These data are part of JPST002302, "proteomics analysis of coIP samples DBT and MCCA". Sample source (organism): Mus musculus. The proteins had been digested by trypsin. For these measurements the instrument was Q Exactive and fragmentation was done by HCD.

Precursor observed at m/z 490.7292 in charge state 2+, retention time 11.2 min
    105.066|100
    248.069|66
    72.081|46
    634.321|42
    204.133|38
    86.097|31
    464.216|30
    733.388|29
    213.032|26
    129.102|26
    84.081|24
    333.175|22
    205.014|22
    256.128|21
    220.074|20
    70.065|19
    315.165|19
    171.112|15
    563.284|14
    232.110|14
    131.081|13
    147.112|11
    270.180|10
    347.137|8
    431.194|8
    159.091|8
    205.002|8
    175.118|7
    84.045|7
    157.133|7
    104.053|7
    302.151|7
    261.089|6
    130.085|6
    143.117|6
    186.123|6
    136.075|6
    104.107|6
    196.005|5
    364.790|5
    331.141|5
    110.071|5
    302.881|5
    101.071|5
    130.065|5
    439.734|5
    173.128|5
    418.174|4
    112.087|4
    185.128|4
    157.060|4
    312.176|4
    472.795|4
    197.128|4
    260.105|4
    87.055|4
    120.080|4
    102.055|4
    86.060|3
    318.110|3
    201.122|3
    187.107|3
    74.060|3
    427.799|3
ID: SC[Carbamidomethyl]VAVMEGK - 99%
PTMs: carbamidomethylation on C2 | Elemental formula: C39H69N11O14S2 | Calculated mass: 979.4467 Da | Error: -2.9 ppm | Share of listed intensity explained: 59% | Protein's organism: Mus musculus | Neutral mass: 979.444 Da | Peptide ends: one end was not made by the enzyme | Order not fixed by the main ion series: S1-C2
Labelled peaks: 72.081 imm V | 84.045 imm E-H2O | 84.081 imm K-NH3 | 102.055 imm E | 104.053 imm M | 129.102 y1-H2O | 130.085 y1-NH3 | 143.117 internal-VA-CO | 147.112 y1 | 171.112 internal-VA | 186.123 y2-H2O | 187.107 y2-NH3 | 204.133 y2 | 220.074 a2 | 232.110 internal-C[Carbamidomethyl]V-CO | 248.069 b2 | 260.105 internal-C[Carbamidomethyl]V | 261.089 internal-ME | 270.180 internal-VAV | 302.151 internal-AVM | 315.165 y3-H2O | 318.110 internal-MEG | 331.141 internal-C[Carbamidomethyl]VA | 333.175 y3 | 347.137 b3 | 418.174 b4 | 431.194 internal-AVME | 464.216 y4 | 563.284 y5 | 634.321 y6 | 733.388 y7